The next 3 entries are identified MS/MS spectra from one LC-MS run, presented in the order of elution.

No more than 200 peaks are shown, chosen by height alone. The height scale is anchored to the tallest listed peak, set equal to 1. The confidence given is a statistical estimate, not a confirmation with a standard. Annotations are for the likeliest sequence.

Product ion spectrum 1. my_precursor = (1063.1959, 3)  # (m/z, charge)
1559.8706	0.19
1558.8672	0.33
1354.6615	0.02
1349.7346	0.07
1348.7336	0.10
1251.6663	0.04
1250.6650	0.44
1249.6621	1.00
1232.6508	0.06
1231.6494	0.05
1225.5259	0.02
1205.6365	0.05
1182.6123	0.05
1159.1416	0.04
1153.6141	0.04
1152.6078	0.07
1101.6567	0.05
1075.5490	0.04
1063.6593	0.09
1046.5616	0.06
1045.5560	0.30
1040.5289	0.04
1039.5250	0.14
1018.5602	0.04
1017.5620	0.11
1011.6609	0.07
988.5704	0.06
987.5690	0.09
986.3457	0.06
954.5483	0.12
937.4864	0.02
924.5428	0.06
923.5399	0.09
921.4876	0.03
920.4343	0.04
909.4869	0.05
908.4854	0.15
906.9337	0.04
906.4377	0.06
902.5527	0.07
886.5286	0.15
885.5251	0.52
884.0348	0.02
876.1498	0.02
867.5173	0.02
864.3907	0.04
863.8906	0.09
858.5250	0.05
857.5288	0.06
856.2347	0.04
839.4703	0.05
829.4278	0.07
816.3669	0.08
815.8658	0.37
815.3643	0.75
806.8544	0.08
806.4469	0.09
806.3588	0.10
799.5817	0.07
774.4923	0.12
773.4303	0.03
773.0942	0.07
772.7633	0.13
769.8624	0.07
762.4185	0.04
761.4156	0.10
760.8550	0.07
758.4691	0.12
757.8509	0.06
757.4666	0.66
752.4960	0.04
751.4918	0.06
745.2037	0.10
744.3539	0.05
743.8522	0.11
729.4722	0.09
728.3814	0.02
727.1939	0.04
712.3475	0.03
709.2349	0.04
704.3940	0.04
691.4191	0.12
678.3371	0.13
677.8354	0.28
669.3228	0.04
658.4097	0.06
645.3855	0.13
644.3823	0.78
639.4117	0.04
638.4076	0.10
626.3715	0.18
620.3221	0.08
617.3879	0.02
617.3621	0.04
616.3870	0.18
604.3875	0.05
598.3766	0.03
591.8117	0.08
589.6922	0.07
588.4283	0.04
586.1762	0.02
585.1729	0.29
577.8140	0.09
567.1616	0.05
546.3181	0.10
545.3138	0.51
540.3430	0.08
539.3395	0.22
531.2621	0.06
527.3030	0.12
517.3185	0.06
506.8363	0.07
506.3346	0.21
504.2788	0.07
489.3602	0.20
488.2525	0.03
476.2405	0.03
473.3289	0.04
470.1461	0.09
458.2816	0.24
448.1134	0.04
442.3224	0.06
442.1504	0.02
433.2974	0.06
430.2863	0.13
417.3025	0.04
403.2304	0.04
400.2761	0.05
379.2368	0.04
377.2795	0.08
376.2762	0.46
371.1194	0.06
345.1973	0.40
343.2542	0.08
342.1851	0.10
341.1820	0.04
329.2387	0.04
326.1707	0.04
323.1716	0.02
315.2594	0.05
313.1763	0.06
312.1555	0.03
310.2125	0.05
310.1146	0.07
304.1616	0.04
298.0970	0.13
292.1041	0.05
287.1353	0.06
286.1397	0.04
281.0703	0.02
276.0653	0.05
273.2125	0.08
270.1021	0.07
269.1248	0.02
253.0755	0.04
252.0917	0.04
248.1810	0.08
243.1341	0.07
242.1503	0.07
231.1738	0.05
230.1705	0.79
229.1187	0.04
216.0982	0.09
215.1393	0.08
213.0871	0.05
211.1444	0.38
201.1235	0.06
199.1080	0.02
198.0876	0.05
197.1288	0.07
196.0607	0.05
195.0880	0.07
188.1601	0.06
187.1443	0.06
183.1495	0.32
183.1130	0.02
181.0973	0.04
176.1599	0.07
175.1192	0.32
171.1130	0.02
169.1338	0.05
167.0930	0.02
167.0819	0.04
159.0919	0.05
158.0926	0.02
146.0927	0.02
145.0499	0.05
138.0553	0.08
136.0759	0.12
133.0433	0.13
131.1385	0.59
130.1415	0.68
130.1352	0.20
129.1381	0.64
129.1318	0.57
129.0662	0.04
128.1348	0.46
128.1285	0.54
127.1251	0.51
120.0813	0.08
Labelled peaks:
* 175.1192 = y1 +R
* 304.1616 = y2 +E
* 403.2304 = y3 +V
* 504.2788 = y4 +T
* 617.3621 = y5 +L
* 704.3940 = y6 +S
* 761.4156 = y7 +G
* 908.4854 = y8 +F
* 1039.5250 = y9 +M
* 1152.6078 = y10 +L
* 1249.6621 = y11 +P
* 1348.7336 = y12 +V
* 1558.8672 = y14 +PL
* 345.1973 = b1 +[+229.1629]-D
* 458.2816 = b2 +I
* 545.3138 = b3 +S
* 644.3823 = b4 +V
* 757.4666 = b5 +L
* 885.5251 = b6 +Q
* 1045.5560 = b7 +C[+57.0215]
* 1182.6123 = b8 +H
* 591.8117 = b8^2
* 620.3221 = b9^2 +G
* 1354.6615 = b10 +D
* 677.8354 = b10^2
* 757.8509 = b11^2 +C[+57.0215]
* 815.3643 = b12^2 +D
* 863.8906 = b13^2 +P
* 920.4343 = b14^2 +L
* 158.0926 = y1-NH3
* 287.1353 = y2-NH3
* 1231.6494 = y11-H2O
* 527.3030 = b3-H2O
* 626.3715 = b4-H2O
* 867.5173 = b6-H2O
* 669.3228 = b10-NH3^2
* 806.3588 = b12-H2O^2
* 430.2863 = a2
* 517.3185 = a3
* 616.3870 = a4
* 729.4722 = a5
* 857.5288 = a6
* 1017.5620 = a7
* 167.0930 = int. HG-CO
* 169.1338 = int. VP-CO
* 183.1130 = int. IS-H2O
* 183.1495 = int. PL-CO
* 187.1443 = int. LT-CO
* 195.0880 = int. HG
* 197.1288 = int. VP
* 201.1235 = int. IS
* 211.1444 = int. PL
* 213.0871 = int. DP
* 215.1393 = int. LT
* 229.1187 = int. VE
* 242.1503 = int. LQ
* 270.1021 = int. C[+57.0215]H-CO
* 276.0653 = int. DC[+57.0215]
* 298.0970 = int. C[+57.0215]H
* 310.1146 = int. HGD
* 310.2125 = int. PLV
* 326.1707 = int. DPL
* 342.1851 = int. PLM
* 448.1134 = int. GDC[+57.0215]D
* 470.1461 = int. C[+57.0215]HGD
* 120.0813 = imm(F)
* 133.0433 = imm(C(cam))
* 230.1705 = intact tag
* 127.1251 = reporter ion
* 128.1285 = reporter ion
* 128.1348 = reporter ion
* 129.1318 = reporter ion
* 129.1381 = reporter ion
* 130.1352 = reporter ion
* 130.1415 = reporter ion
* 131.1385 = reporter ion
* 231.1738 = intact tag+i
* 546.3181 = b3+i
* 617.3879 = a4+i
* 645.3855 = b4+i
* 678.3371 = b10^2+i
* 758.4691 = b5+i
* 762.4185 = y7+i
* 806.8544 = b12-H2O^2+i
* 815.8658 = b12^2+i
* 816.3669 = b12^2+2i
* 858.5250 = a6+i
* 864.3907 = b13^2+i
* 886.5286 = b6+i
* 909.4869 = y8+i
* 1018.5602 = a7+i
* 1040.5289 = y9+i
* 1046.5616 = b7+i
* 1153.6141 = y10+i
* 1232.6508 = y11-H2O+i
* 1250.6650 = y11+i
* 1251.6663 = y11+2i
* 1349.7346 = y12+i
* 1559.8706 = y14+i
Proposed peptides:
- [+229.1629]-DISVLQC[+57.0215]HGDC[+57.0215]DPLVPLMFGSLTVER - secure, 99%
Matched intensity: 73%
Bonds covered: 25 of 25
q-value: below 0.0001
Protein: Acyl-protein thioesterase 1 (Lypla1, P97823)
Residues whose order the peaks leave open: none

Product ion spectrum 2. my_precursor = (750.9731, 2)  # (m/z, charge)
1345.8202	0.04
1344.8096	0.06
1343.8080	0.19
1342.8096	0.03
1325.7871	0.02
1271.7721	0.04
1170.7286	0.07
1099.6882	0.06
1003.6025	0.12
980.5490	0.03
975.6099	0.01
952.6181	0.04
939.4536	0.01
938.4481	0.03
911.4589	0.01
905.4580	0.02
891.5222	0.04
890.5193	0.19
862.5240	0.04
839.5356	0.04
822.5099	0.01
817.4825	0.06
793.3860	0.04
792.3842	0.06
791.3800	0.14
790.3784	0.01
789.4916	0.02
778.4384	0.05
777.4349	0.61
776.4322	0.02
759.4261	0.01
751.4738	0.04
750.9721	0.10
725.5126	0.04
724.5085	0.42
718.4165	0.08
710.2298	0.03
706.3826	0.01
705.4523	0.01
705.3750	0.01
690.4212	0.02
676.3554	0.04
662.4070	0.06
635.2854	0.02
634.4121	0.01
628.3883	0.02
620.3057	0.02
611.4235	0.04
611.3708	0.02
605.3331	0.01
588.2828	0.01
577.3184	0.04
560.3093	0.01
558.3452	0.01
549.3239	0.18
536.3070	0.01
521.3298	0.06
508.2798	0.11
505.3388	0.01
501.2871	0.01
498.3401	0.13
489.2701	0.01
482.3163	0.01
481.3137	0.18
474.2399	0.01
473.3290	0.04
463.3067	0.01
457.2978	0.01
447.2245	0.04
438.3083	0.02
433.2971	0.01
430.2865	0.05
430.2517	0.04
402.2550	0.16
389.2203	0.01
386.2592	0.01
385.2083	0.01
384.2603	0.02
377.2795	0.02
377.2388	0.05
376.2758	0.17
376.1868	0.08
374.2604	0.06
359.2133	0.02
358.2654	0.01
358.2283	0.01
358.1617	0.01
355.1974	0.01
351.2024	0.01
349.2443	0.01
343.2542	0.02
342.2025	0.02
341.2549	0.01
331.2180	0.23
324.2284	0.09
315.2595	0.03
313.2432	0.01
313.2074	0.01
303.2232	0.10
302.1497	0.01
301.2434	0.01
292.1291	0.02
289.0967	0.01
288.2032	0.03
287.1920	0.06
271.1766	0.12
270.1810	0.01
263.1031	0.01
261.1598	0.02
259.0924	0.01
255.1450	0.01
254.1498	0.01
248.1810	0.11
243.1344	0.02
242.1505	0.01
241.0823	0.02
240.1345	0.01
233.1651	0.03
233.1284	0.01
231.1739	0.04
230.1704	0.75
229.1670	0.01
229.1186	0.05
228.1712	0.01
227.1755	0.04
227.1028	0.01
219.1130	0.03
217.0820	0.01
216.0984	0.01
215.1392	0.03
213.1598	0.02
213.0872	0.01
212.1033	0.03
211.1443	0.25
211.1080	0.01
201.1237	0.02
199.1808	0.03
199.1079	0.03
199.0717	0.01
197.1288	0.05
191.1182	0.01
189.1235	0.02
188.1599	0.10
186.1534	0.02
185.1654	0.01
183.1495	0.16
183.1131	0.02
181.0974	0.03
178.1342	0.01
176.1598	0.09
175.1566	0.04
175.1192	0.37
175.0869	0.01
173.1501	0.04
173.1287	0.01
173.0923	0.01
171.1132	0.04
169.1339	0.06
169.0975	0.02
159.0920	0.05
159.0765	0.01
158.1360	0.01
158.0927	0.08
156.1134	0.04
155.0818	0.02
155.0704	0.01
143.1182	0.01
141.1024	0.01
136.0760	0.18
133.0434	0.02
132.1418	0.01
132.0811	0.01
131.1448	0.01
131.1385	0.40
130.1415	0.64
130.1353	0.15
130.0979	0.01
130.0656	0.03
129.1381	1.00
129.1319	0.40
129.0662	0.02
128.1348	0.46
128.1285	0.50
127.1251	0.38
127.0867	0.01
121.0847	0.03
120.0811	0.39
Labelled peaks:
* 175.1192 = y1 +R
* 288.2032 = y2 +I
* 498.3401 = y4 +PL
* 611.4235 = y5 +L
* 724.5085 = y6 +L
* 839.5356 = y7 +D
* 952.6181 = y8 +L
* 1099.6882 = y9 +F
* 1170.7286 = y10 +A
* 331.2180 = b1 +[+229.1629]-T
* 402.2550 = b2 +A
* 549.3239 = b3 +F
* 662.4070 = b4 +L
* 777.4349 = b5 +D
* 890.5193 = b6 +L
* 1003.6025 = b7 +L
* 158.0927 = y1-NH3
* 271.1766 = y2-NH3
* 384.2603 = y3-NH3
* 481.3137 = y4-NH3
* 822.5099 = y7-NH3
* 759.4261 = b5-H2O
* 303.2232 = a1
* 374.2604 = a2
* 521.3298 = a3
* 634.4121 = a4
* 862.5240 = a6
* 975.6099 = a7
* 750.9721 = precursor^2
* 183.1495 = int. LP-CO
* 191.1182 = int. AF-CO
* 199.1808 = int. LL-CO
* 201.1237 = int. LD-CO
* 211.1443 = int. LP
* 219.1130 = int. AF
* 227.1755 = int. LL
* 229.1186 = int. LD
* 233.1651 = int. FL-CO
* 261.1598 = int. FL
* 324.2284 = int. LLP
* 342.2025 = int. LDL
* 376.1868 = int. FLD
* 447.2245 = int. AFLD
* 489.2701 = int. FLDL
* 120.0811 = imm(F)
* 230.1704 = intact tag
* 127.1251 = reporter ion
* 128.1285 = reporter ion
* 128.1348 = reporter ion
* 129.1319 = reporter ion
* 129.1381 = reporter ion
* 130.1353 = reporter ion
* 130.1415 = reporter ion
* 131.1385 = reporter ion
* 131.1448 = reporter ion
* 121.0847 = imm(F)+i
* 132.1418 = reporter ion+i
* 231.1739 = intact tag+i
* 482.3163 = y4-NH3+i
* 725.5126 = y6+i
* 751.4738 = precursor^2+i
* 778.4384 = b5+i
* 891.5222 = b6+i
Proposed peptides:
- [+229.1629]-TAFLDLLPLIR - secure, 99%
Matched intensity: 73%
Bonds covered: 9 of 10
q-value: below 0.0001
Protein: Peroxisomal acyl-coenzyme A oxidase 2 (Acox2, Q9QXD1)
Residues whose order the peaks leave open: P8-L9

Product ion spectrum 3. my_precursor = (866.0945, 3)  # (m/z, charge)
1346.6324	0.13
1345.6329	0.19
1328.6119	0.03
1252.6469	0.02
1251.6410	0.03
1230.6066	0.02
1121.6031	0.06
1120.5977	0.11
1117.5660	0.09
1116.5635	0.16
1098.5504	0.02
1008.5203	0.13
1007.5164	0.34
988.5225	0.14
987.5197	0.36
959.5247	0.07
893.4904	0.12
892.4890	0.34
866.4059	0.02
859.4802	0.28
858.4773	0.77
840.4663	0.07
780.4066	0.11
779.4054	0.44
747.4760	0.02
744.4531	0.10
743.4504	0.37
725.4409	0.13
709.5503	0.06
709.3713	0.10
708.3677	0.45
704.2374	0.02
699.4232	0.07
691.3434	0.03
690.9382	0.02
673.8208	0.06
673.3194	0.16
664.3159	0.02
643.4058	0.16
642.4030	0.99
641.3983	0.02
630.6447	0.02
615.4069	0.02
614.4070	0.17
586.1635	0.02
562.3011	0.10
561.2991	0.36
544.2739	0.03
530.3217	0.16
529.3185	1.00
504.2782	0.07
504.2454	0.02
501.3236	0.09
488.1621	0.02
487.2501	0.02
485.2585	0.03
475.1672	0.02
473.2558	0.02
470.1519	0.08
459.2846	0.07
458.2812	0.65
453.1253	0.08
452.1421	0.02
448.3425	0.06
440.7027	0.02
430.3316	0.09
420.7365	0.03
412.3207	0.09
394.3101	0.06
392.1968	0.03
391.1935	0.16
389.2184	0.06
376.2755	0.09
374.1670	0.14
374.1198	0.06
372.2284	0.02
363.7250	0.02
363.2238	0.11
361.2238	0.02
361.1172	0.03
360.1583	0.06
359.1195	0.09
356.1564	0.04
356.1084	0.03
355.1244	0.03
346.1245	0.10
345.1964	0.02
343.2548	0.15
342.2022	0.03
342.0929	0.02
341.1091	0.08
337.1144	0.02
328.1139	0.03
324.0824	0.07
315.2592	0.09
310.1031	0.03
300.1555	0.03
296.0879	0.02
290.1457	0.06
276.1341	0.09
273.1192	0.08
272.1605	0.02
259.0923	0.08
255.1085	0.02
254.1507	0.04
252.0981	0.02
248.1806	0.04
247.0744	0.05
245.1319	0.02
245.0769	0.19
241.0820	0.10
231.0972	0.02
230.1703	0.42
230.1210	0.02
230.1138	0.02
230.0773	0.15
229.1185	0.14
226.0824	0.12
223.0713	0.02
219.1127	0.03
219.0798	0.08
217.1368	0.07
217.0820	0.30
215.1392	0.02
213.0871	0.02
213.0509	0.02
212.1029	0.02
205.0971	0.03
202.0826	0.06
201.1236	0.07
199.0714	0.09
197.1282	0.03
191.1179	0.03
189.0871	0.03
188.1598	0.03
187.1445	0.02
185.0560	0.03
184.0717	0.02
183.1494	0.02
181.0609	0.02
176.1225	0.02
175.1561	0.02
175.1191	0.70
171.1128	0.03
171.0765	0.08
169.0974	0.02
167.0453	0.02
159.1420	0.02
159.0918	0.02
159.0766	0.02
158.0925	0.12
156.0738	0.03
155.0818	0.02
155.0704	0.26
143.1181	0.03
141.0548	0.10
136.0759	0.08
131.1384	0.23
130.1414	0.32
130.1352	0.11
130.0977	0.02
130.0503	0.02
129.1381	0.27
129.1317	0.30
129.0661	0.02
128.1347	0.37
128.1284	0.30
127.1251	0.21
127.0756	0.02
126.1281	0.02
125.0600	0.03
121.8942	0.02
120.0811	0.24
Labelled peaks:
* 175.1191 = y1 +R
* 290.1457 = y2 +D
* 391.1935 = y3 +T
* 504.2782 = y4 +L
* 561.2991 = y5 +G
* 708.3677 = y6 +F
* 779.4054 = y7 +A
* 892.4890 = y8 +L
* 1007.5164 = y9 +D
* 1120.5977 = y10 +L
* 1251.6410 = y11 +M
* 343.2548 = b1 +[+229.1629]-L
* 458.2812 = b2 +D
* 529.3185 = b3 +A
* 642.4030 = b4 +I
* 743.4504 = b5 +T
* 858.4773 = b6 +D
* 987.5197 = b7 +E
* 1116.5635 = b8 +E
* 1230.6066 = b9 +N
* 1345.6329 = b10 +D
* 158.0925 = y1-NH3
* 273.1192 = y2-NH3
* 374.1670 = y3-NH3
* 487.2501 = y4-NH3
* 544.2739 = y5-NH3
* 691.3434 = y6-NH3
* 725.4409 = b5-H2O
* 840.4663 = b6-H2O
* 1098.5504 = b8-H2O
* 1328.6119 = b10-NH3
* 315.2592 = a1
* 501.3236 = a3
* 614.4070 = a4
* 959.5247 = a7
* 143.1181 = int. GL-CO
* 171.1128 = int. GL
* 187.1445 = int. IT-CO
* 189.0871 = int. TD-CO
* 191.1179 = int. AF-CO
* 197.1282 = int. IT-H2O
* 199.0714 = int. TD-H2O
* 201.1236 = int. LD-CO
* 202.0826 = int. ND-CO
* 205.0971 = int. FG
* 215.1392 = int. IT
* 217.0820 = int. TD
* 217.1368 = int. ML-CO
* 219.0798 = int. DM-CO
* 219.1127 = int. AF
* 229.1185 = int. LD
* 230.0773 = int. ND
* 231.0972 = int. EE-CO
* 241.0820 = int. EE-H2O
* 245.0769 = int. DE
* 245.1319 = int. ML
* 247.0744 = int. DM
* 254.1507 = int. GLT-H2O
* 259.0923 = int. EE
* 272.1605 = int. GLT
* 276.1341 = int. AFG
* 300.1555 = int. DAI
* 328.1139 = int. TDE-H2O
* 341.1091 = int. END-H2O
* 342.2022 = int. LDL
* 346.1245 = int. TDE
* 356.1084 = int. DEE-H2O
* 359.1195 = int. END
* 360.1583 = int. DML
* 361.1172 = int. NDM
* 374.1198 = int. DEE
* 389.2184 = int. LAFG
* 475.1672 = int. TDEE
* 488.1621 = int. DEEN
* 120.0811 = imm(F)
* 230.1703 = intact tag
* 126.1281 = reporter ion
* 127.1251 = reporter ion
* 128.1284 = reporter ion
* 128.1347 = reporter ion
* 129.1317 = reporter ion
* 129.1381 = reporter ion
* 130.1352 = reporter ion
* 130.1414 = reporter ion
* 131.1384 = reporter ion
* 176.1225 = y1+i
* 230.1210 = int. LD+i
* 392.1968 = y3+i
* 459.2846 = b2+i
* 530.3217 = b3+i
* 562.3011 = y5+i
* 615.4069 = a4+i
* 643.4058 = b4+i
* 709.3713 = y6+i
* 744.4531 = b5+i
* 780.4066 = y7+i
* 859.4802 = b6+i
* 893.4904 = y8+i
* 988.5225 = b7+i
* 1008.5203 = y9+i
* 1117.5660 = b8+i
* 1121.6031 = y10+i
* 1252.6469 = y11+i
* 1346.6324 = b10+i
Proposed peptides:
- [+229.1629]-LDAITDEENDMLDLAFGLTDR - secure, 99%
Matched intensity: 85%
Bonds covered: 20 of 20
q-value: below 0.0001
Protein: Adrenodoxin, mitochondrial (Fdx1, P46656)
Residues whose order the peaks leave open: none

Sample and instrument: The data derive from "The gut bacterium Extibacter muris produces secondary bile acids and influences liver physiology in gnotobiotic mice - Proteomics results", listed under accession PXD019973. The analysed material came from Mus musculus. Sample details: material: liver. The proteins underwent trypsin digestion. MS/MS acquired on Q Exactive HF.